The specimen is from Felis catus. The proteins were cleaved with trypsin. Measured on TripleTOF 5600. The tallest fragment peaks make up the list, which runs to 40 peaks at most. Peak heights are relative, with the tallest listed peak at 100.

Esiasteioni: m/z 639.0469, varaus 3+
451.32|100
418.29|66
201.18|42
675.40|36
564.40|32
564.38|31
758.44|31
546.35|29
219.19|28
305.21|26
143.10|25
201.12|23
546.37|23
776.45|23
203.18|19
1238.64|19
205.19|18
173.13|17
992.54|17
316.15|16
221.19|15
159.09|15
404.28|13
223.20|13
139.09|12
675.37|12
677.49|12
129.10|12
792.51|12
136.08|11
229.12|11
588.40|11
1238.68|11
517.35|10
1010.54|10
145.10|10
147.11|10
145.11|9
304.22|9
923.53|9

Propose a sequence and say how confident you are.
1) (+304.21)-LQETFSLDLLK(+304.21) (confidence 99%)

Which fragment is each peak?
m/z 451.32: y1
m/z 564.40: y2
m/z 677.49: y3
m/z 792.51: y4
m/z 418.29: b1
m/z 546.35: b2
m/z 675.40: b3
m/z 776.45: b4
m/z 923.53: b5
m/z 1010.54: b6
m/z 1238.64: b8
m/z 758.44: b4-H2O
m/z 992.54: b6-H2O
m/z 173.13: internal SL-CO
m/z 201.12: internal SL
m/z 229.12: internal LD
m/z 316.15: internal SLD
m/z 305.21: whole tag

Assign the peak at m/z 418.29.
The annotation at m/z 418.29 is b1, which stands for the first residue (L), charge 1+.

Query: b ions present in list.
b1, b2, b3, b4, b5, b6 and b8.

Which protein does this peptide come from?
Large ribosomal subunit protein mL44 (MRPL44, A0ABI7ZJE9), residues 79 to 89.

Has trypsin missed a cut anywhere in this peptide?
None were missed.